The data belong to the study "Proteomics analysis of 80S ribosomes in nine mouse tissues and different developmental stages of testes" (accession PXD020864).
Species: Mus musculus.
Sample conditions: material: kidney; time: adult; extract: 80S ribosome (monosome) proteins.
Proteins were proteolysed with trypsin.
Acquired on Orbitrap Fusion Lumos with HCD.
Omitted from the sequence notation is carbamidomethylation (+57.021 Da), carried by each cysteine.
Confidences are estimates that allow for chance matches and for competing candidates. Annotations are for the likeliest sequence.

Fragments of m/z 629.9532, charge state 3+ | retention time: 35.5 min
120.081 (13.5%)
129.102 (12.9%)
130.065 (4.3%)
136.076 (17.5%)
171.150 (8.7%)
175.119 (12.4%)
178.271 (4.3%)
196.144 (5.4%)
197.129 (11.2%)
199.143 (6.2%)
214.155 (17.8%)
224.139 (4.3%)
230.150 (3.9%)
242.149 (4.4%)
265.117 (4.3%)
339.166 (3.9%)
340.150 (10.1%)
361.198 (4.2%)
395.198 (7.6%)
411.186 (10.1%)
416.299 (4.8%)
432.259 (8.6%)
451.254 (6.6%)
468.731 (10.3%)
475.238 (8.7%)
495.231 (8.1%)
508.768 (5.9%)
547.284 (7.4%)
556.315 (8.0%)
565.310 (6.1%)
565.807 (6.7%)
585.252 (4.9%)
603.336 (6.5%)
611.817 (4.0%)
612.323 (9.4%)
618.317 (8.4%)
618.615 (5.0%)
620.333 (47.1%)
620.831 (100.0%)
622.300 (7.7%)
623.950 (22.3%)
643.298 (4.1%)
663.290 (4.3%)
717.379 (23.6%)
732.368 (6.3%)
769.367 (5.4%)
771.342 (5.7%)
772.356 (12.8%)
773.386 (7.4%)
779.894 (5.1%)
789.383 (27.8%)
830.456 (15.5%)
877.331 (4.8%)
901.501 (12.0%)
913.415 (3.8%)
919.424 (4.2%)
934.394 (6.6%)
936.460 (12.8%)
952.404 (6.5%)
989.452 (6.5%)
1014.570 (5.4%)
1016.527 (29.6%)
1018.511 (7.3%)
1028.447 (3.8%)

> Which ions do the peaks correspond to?
imm(F) at 120.081, imm(Y) at 136.076, y1 at 175.119, y7 2+ at 395.198, y3 at 432.259, y8 2+ at 468.731, y4 at 547.284, b5-H2O at 585.252, y5 at 618.317, precursor-H2O 3+ at 623.950, y10 2+ at 643.298, y6 at 732.368, b6-H2O at 771.342, y7-NH3 at 772.356, y7 at 789.383, y8-NH3 at 919.424, b7-H2O at 934.394, y8 at 936.460, b7 at 952.404

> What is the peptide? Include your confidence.
ESEKEWYFGNADKER
Posterior probability: 0.99

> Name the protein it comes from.
DnaJ heat shock protein family (Hsp40) member C13 (Dnajc13, D4AFX7), residues 976 to 990.

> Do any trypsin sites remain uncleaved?
2 skipped, after K4 and K13.

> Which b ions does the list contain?
b7.